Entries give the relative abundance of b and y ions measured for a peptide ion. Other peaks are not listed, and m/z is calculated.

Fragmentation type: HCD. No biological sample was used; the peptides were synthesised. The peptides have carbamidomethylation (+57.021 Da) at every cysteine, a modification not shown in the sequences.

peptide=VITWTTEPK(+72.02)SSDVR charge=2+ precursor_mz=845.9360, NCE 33
175.1190	10	y1
213.1598	24	b2
274.1874	37	y2
314.2074	15	b3
389.2143	2	y3
430.7272	7	y7^2
476.2463	3	y4
563.2784	7	y5
860.4472	100	y7
989.4898	23	y8
1090.5375	51	y9
1191.5852	66	y10
1377.6644	18	y11
1478.7122	20	y12

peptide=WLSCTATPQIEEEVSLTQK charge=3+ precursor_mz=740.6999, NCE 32
138.0893	2	y2^2
147.1128	57	y1
275.1714	19	y2
288.6712	1	y5^2
300.1707	40	b2
338.2054	9	y6^2
376.2191	80	y3
387.2027	13	b3
402.7267	2	y7^2
467.2480	1	y8^2
489.3031	26	y4
547.2333	7	b4
576.3351	100	y5
648.2810	9	b5
675.4036	51	y6
700.8670	29	y12^2
719.3181	14	b6
751.3909	5	y13^2
804.4462	46	y7
820.3658	37	b7
917.4186	1	b8
917.4485	1	y16^2
933.4888	68	y8
1045.4772	28	b9
1062.5314	72	y9
1158.5612	7	b10
1175.6154	27	y10
1303.6740	4	y11
1400.7268	10	y12

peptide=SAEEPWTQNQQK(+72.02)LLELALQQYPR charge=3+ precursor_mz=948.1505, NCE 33
175.1190	100	y1
272.1717	56	y2
288.1190	19	b3
804.4363	38	y6
875.4734	71	y7
988.5574	32	y8
1076.5497	48	b18^2
1117.6000	26	y9
1230.6841	20	y10

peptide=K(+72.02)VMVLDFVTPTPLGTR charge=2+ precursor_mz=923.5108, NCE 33
175.1190	13	y1
276.1666	2	y2
300.1918	100	b2
333.1881	7	y3
431.2323	81	b3
446.2722	1	y4
530.3007	19	b4
543.3250	16	y5
643.3848	3	b5
644.3726	4	y6
741.4254	54	y7
758.4117	3	b6
842.4730	57	y8
905.4801	3	b7
941.5414	33	y9
1088.6099	40	y10
1203.6368	45	y11
1303.6967	3	b11
1316.7208	42	y12
1415.7893	12	y13
1546.8298	11	y14

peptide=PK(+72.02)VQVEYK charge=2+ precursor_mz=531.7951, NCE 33
147.1128	69	y1
263.1552	4	b4^2
298.1761	97	b2
310.1761	100	y2
312.6894	2	b5^2
397.2445	55	b3
439.2187	19	y3
483.2687	3	y7^2
525.3031	60	b4
538.2871	21	y4
624.3715	41	b5
666.3457	23	y5
753.4141	37	b6
765.4141	79	y6
916.4775	5	b7
965.5302	53	y7

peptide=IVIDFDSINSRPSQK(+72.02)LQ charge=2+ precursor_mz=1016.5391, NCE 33
147.0764	21	y1
213.1598	100	b2
260.1605	19	y2
326.2438	7	b3
441.2708	17	b4
460.2766	7	y3
588.3351	4	y4
588.3392	4	b5
703.3661	3	b6
772.4199	14	y6
928.5211	11	y7
1015.5531	24	y8
1017.5251	19	b9
1129.5961	60	y9
1242.6801	15	y10
1260.6583	23	b11
1329.7122	42	y11
1444.7390	32	y12
1444.7430	32	b13
1572.8016	6	b14
1591.8075	19	y13
1706.8344	24	y14
1819.9185	8	y15

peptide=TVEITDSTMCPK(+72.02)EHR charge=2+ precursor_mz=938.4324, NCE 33
175.1190	100	y1
201.1234	75	b2
330.1660	48	b3
443.2500	36	b4
544.2977	30	b5
746.3567	20	b7
887.9086	45	y14^2
1138.4755	91	b10

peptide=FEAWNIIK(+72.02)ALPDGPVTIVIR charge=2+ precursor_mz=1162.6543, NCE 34
175.1190	12	y1
277.1183	14	b2
288.2030	5	y2
348.1554	13	b3
387.2714	6	y3
500.3555	2	y4
534.2347	6	b4
601.4032	2	y5
648.2776	6	b5
761.3617	10	b6
797.5244	2	y7
854.5458	100	y8
874.4457	3	b7
969.5728	4	y9
1066.6255	96	y10
1074.5619	2	b8
1179.7096	26	y11
1250.7467	37	y12
1450.8628	32	y13
1563.9469	22	y14
1677.0309	4	y15
1791.0739	2	y16

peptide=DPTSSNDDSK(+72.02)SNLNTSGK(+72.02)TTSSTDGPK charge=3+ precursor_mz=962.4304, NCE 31
147.1128	39	y1
213.0870	19	b2
244.1656	14	y2
301.1870	77	y3
314.1347	45	b3
416.2140	29	y4
517.2617	9	y5
547.2722	15	y10^2
602.2416	23	b6
603.7415	18	b11^2
604.2937	47	y6
691.3257	51	y7
717.2686	18	b7
717.3050	21	b13^2
783.3863	40	y15^2
792.3734	100	y8
832.2955	11	b8
893.4211	69	y9
1093.5371	24	y10
1119.4436	20	b10
1150.5586	60	y11
1185.0148	19	b22^2
1206.4757	7	b11
1237.5907	28	y12
1338.6383	22	y13
1433.6027	6	b13
1547.6456	20	b14
1792.7468	14	b17

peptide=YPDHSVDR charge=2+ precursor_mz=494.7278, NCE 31
175.1190	30	y1
261.1234	6	b2
290.1459	2	y2
307.1562	29	y5^2
364.6697	15	y6^2
376.1503	6	b3
389.2143	5	y3
407.6719	1	b7^2
413.1961	100	y7^2
476.2463	26	y4
513.2092	2	b4
600.2413	1	b5
613.3052	36	y5
699.3097	1	b6
728.3322	26	y6
814.3366	5	b7
825.3849	16	y7

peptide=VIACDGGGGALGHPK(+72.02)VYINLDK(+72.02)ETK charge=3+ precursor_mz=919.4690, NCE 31
147.1128	6	y1
213.1598	84	b2
248.1605	17	y2
284.1969	23	b3
289.1632	1	y4^2
377.2031	6	y3
559.2545	1	b5
577.3192	21	y4
616.2759	2	b6
631.8010	1	b14^2
673.2974	1	b7
692.3461	7	y5
730.3188	1	b8
787.3403	1	b9
796.4325	10	y12^2
805.4302	3	y6
858.3774	1	b10
862.9249	1	b17^2
864.9620	4	y13^2
893.4727	3	y14^2
919.4731	100	y7
950.0148	4	y15^2
985.5333	2	y16^2
1014.0440	5	y17^2
1028.4829	1	b12
1032.5571	8	y8
1033.0304	2	b20^2
1042.5548	8	y18^2
1071.0656	13	y19^2
1090.5438	1	b21^2
1099.5762	38	y20^2
1157.0897	29	y21^2
1165.5419	1	b13
1195.6205	9	y9
1262.5946	1	b14
1272.6235	1	y23^2
1294.6890	7	y10
1494.8051	1	y11
1591.8578	30	y12
1728.9166	1	y13
1785.9381	1	y14
1899.0222	1	y15
1951.9695	1	b19

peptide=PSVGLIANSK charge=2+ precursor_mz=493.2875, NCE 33
147.1128	29	y1
185.0921	84	b2
234.1448	26	y2
284.1605	6	b3
341.1819	11	b4
348.1878	33	y3
419.2249	59	y4
454.2660	7	b5
532.3090	42	y5
645.3930	17	y6
702.4145	100	y7
801.4828	63	y8
888.5149	87	y9

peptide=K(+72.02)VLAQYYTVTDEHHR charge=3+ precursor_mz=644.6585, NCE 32
175.1190	100	y1
300.1918	54	b2
312.1779	9	y2
397.6806	6	y6^2
413.2758	13	b3
449.2368	3	y3
484.3130	4	b4
520.2766	5	b8^2
578.2794	19	y4
579.2703	7	y9^2
612.3715	3	b5
693.3063	10	y5
760.3499	7	y12^2
775.4349	2	b6
794.3540	39	y6
816.8919	9	y13^2
866.4261	3	y14^2
893.4224	26	y7
938.4982	2	b7
994.4701	26	y8
1157.5334	17	y9
1320.5967	3	y10